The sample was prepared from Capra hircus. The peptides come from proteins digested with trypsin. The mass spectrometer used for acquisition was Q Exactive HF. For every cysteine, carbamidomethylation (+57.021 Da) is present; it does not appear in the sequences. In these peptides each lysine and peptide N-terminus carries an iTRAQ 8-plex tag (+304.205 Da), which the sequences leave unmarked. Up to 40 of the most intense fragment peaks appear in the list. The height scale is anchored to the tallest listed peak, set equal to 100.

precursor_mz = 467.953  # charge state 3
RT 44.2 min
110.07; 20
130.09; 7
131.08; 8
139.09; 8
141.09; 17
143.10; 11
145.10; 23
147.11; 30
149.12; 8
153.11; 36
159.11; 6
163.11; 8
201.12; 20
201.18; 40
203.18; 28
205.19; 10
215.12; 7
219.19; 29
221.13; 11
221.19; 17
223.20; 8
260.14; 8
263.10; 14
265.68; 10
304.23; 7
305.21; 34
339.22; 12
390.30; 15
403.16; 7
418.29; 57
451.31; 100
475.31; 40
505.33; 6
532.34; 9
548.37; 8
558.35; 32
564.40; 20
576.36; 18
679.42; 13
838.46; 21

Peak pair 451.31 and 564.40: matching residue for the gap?
Observed difference: 113.09. Matching residue: leucine or isoleucine (L/I). Residue mass: 113.08.

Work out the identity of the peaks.
305.21 [tag ion] | 390.30 [a1] | 418.29 [b1] | 451.31 [y1] | 475.31 [b2] | 548.37 [a3] | 558.35 [b3-H2O] | 564.40 [y2] | 576.36 [b3] | 679.42 [y3] | 838.46 [b5]

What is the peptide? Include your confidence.
IGTFDLK (99%)

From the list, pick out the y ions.
y1, y2 and y3.